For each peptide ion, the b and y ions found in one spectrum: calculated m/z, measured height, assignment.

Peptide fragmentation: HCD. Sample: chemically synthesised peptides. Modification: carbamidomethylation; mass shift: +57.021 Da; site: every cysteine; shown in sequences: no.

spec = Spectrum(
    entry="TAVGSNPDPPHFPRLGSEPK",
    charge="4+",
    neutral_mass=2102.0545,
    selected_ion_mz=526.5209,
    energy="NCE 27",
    masses=[147.113, 173.092, 244.166, 272.160, 329.182, 389.880, 422.231, 454.582, 515.788, 525.276, 530.257, 563.290, 584.317, 592.301, 611.308, 632.844, 644.331, 668.010, 681.370, 738.883, 742.337, 787.410, 844.431, 883.500, 887.947, 916.458],
    heights=[2, 32, 13, 4, 1, 1, 1, 32, 2, 28, 4, 8, 6, 3, 18, 9, 24, 1, 100, 5, 2, 28, 4, 1, 1, 4],
    label=["y1", "b2", "y2", "b3", "b4", "y10^3+", "y11^3+", "y12^3+", "y9^2+", "y14^3+", "b6", "y15^3+", "y10^2+", "y16^3+", "y17^3+", "y11^2+", "y18^3+", "y19^3+", "y12^2+", "y13^2+", "b8", "y14^2+", "y15^2+", "y8", "y16^2+", "y17^2+"]
)

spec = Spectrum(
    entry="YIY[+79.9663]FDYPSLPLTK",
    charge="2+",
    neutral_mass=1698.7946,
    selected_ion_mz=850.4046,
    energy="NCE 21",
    masses=[147.113, 248.160, 277.155, 458.297, 520.184, 571.381, 658.413, 667.253, 712.331, 755.466, 768.873, 782.280, 918.529, 945.343, 1033.556, 1042.396, 1180.625, 1242.512, 1423.655, 1452.649, 1553.696],
    heights=[5, 6, 27, 49, 39, 3, 2, 16, 4, 100, 6, 28, 27, 58, 20, 2, 31, 16, 52, 2, 1],
    label=["y1", "y2", "b2", "y4", "b3", "y5", "y6", "b4", "y11^2+", "y7", "y12^2+", "b5", "y8", "b6", "y9", "b7", "y10", "b9", "y11", "b11", "b12"]
)

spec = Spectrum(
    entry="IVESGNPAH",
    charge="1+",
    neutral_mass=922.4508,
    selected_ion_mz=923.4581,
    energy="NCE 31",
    masses=[156.077, 213.160, 227.114, 324.167, 342.202, 438.210, 495.231, 582.263, 600.299, 711.306, 768.389],
    heights=[42, 4, 8, 100, 6, 10, 10, 18, 16, 10, 9],
    label=["y1", "b2", "y2", "y3", "b3", "y4", "y5", "y6", "b6", "y7", "b8"]
)

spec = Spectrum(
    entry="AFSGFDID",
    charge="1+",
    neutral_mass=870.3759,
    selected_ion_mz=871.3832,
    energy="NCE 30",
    masses=[219.113, 247.129, 306.145, 363.166, 510.235, 625.262, 738.346],
    heights=[90, 35, 66, 100, 29, 80, 10],
    label=["b2", "y2", "b3", "b4", "b5", "b6", "b7"]
)

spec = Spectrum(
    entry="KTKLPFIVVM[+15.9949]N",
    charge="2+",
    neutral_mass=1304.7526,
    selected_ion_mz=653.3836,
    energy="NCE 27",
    masses=[133.061, 230.150, 280.096, 358.245, 379.165, 414.771, 464.305, 471.329, 478.233, 513.839, 568.382, 587.357, 591.317, 715.450, 738.385, 828.534, 835.438, 927.603, 948.522, 1026.671, 1076.617, 1173.706, 1177.665],
    heights=[12, 7, 100, 7, 52, 3, 16, 44, 22, 20, 2, 33, 5, 9, 2, 33, 37, 54, 5, 53, 4, 5, 7],
    label=["y1", "b2", "y2", "b3", "y3", "b7^2+", "b8^2+", "b4", "y4", "b9^2+", "b5", "b10^2+", "y5", "b6", "y6", "b7", "y7", "b8", "y8", "b9", "y9", "b10", "y10"]
)

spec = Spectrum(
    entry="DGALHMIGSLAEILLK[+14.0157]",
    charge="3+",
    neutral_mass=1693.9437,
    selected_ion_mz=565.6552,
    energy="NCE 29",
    masses=[161.128, 173.056, 244.093, 250.694, 274.213, 313.142, 350.734, 369.684, 387.297, 407.276, 441.711, 494.236, 498.253, 500.381, 533.771, 598.292, 625.276, 629.423, 669.894, 700.460, 711.376, 726.436, 738.360, 761.955, 790.466, 795.382, 813.544, 882.414, 900.576, 957.598, 995.498, 1066.535, 1070.682, 1195.578, 1201.722],
    heights=[10, 7, 5, 2, 15, 1, 4, 1, 21, 3, 5, 9, 3, 40, 2, 2, 19, 69, 4, 100, 1, 2, 15, 2, 1, 12, 12, 36, 4, 14, 8, 5, 3, 6, 2],
    label=["y1", "b2", "b3", "y4^2+", "y2", "b6^2+", "y6^2+", "b7^2+", "y3", "y7^2+", "b9^2+", "b5", "b10^2+", "y4", "b11^2+", "b12^2+", "b6", "y5", "y12^2+", "y6", "b14^2+", "y13^2+", "b7", "y14^2+", "y15^2+", "b8", "y7", "b9", "y8", "y9", "b10", "b11", "y10", "b12", "y11"]
)

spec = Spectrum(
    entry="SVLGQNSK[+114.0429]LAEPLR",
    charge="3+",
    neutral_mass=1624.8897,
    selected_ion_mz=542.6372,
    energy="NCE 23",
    masses=[175.119, 187.108, 300.192, 349.713, 385.256, 464.746, 470.782, 514.298, 521.288, 556.807, 571.320, 585.336, 621.328, 635.349, 663.860, 698.420, 720.402, 928.485, 940.557, 1027.589, 1141.632],
    heights=[1, 24, 5, 1, 15, 2, 1, 14, 2, 1, 3, 19, 1, 3, 35, 12, 100, 2, 1, 1, 1],
    label=["y1", "b2", "b3", "y6^2+", "y3", "b8^2+", "y7^2+", "y4", "b9^2+", "b10^2+", "y9^2+", "y5", "b11^2+", "y10^2+", "y11^2+", "y6", "y12^2+", "b8", "y7", "y8", "y9"]
)

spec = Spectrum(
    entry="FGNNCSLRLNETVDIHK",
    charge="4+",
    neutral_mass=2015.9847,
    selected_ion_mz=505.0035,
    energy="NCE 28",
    masses=[147.113, 199.132, 205.097, 256.645, 284.172, 306.179, 319.140, 356.703, 397.256, 433.183, 446.589, 475.219, 478.246, 512.283, 528.944, 531.761, 566.958, 588.783, 593.214, 604.972, 611.351, 612.838, 623.979, 624.300, 653.304, 669.380, 703.828, 712.399, 712.896, 792.912, 810.875, 841.441, 849.933, 949.431, 955.484, 1062.515, 1068.568],
    heights=[10, 7, 26, 9, 33, 12, 6, 12, 34, 10, 2, 8, 4, 100, 4, 5, 11, 28, 2, 7, 76, 15, 12, 12, 41, 21, 9, 34, 55, 27, 2, 17, 17, 6, 5, 2, 2],
    label=["y1", "y3^2+", "b2", "y4^2+", "y2", "y5^2+", "b3", "y6^2+", "y3", "b4", "y11^3+", "b8^2+", "y8^2+", "y4", "y13^3+", "b9^2+", "y14^3+", "b10^2+", "b5", "y15^3+", "y5", "y10^2+", "y16^3+", "b16^3+", "b11^2+", "y11^2+", "b12^2+", "y6", "y12^2+", "y13^2+", "b14^2+", "y7", "y14^2+", "b8", "y8", "b9", "y9"]
)

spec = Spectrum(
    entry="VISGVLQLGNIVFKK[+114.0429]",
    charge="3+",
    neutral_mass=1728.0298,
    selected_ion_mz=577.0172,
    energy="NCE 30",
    masses=[213.160, 261.156, 300.192, 318.197, 357.213, 389.251, 456.282, 536.319, 569.366, 580.843, 635.388, 637.385, 697.424, 715.430, 748.472, 758.946, 810.508, 815.488, 862.515, 867.530, 919.536, 981.573, 1032.620, 1094.657, 1160.679, 1273.763],
    heights=[62, 37, 7, 3, 34, 48, 24, 75, 12, 6, 100, 18, 21, 4, 22, 32, 6, 4, 25, 5, 65, 13, 38, 5, 14, 4],
    label=["b2", "y1", "b3", "y4^2+", "b4", "y2", "b5", "y3", "b6", "y9^2+", "y4", "y10^2+", "b7", "y12^2+", "y5", "y13^2+", "b8", "y14^2+", "y6", "b9", "y7", "b10", "y8", "b11", "y9", "y10"]
)

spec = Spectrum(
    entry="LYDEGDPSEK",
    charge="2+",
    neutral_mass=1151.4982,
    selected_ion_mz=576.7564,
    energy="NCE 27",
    masses=[147.113, 276.155, 277.155, 363.187, 392.182, 460.240, 520.214, 521.224, 575.267, 632.289, 693.273, 761.331, 876.358, 877.357, 1039.422],
    heights=[2, 2, 41, 2, 16, 62, 8, 3, 3, 20, 3, 18, 100, 29, 20],
    label=["y1", "y2", "b2", "y3", "b3", "y4", "y9^2+", "b4", "y5", "y6", "b6", "y7", "y8", "b8", "y9"]
)

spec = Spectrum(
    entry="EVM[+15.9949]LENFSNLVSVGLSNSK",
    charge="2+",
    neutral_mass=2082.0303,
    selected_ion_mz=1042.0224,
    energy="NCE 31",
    masses=[147.113, 229.118, 234.145, 348.188, 376.154, 435.220, 489.238, 548.304, 605.325, 618.280, 704.394, 732.323, 791.426, 890.494, 1003.578, 1117.621, 1193.551, 1204.653, 1351.722, 1465.765],
    heights=[4, 10, 12, 16, 46, 46, 10, 10, 98, 5, 26, 4, 100, 36, 15, 18, 5, 41, 15, 19],
    label=["y1", "b2", "y2", "y3", "b3", "y4", "b4", "y5", "y6", "b5", "y7", "b6", "y8", "y9", "y10", "y11", "b10", "y12", "y13", "y14"]
)